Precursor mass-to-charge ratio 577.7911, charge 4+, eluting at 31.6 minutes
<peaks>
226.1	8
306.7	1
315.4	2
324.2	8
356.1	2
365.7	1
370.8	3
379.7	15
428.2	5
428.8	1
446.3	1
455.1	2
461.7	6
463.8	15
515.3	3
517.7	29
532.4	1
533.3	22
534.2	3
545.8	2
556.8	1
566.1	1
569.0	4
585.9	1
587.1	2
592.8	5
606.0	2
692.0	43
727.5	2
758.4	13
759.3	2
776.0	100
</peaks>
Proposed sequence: [+229.1629]-SESPQPAPDWGSQRPFHR, probability 0.99
Modifications: a TMT 6/10/11-plex tag on the N-terminus
Chemical formula: C99[13C]4H151N30[15N]O30
Calculated mass: 2307.1348 Da
Intensity explained: 84%
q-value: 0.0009
Protein match: HCLS1-associated protein X-1 (HAX1, O00165)
Position in protein: 151-168
Observed mass: 2307.135 Da
Residues the ladder does not order: S1-S3, P4-Q5, P8-R18
Ion assignments: 692.0 [y11²⁺]; 461.7 [y11³⁺]; 727.5 [y12²⁺]; 776.0 [y13²⁺]; 517.7 [y13³⁺]; 592.8 [y15³⁺]; 533.3 [b3]; 758.4 [b5]; 379.7 [b5²⁺]; 463.8 [b7²⁺]; 515.3 [b3-H2O]; 534.2 [b3 iso1]; 759.3 [b5 iso1]

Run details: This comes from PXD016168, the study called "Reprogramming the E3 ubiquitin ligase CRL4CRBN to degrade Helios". Taxon: Homo sapiens. The sample: run type: fraction series; strain: Jurkat; material: cells; health: T-cell acute lymphoblastic leukemia cell line; time: 4 hours; tmt channels: vehicle (DMSO) x3, ALV1 1 µM, ALV2 1 µM; fraction: 2. Proteins were digested with trypsin. Instrument: Orbitrap Fusion Lumos (fragmentation by CID). Fragment masses are of low resolution, good to about 0.5 m/z.